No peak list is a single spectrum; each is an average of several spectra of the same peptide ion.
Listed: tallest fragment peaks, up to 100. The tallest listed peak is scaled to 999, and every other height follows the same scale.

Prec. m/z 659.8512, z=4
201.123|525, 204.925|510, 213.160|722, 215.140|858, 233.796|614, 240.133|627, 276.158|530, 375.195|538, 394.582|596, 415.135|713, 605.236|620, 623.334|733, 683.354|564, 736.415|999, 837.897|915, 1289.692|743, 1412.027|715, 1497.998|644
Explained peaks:
  623.334 y(5)+
  736.415 y(6)+ +L
  605.236 b(5)+
  837.897 b(15)++
Peptide call: DHTHNPPIRVFESGSILLYLAEK [tentative, 60%]

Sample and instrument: The specimen is from Escherichia coli. Fragmented by HCD.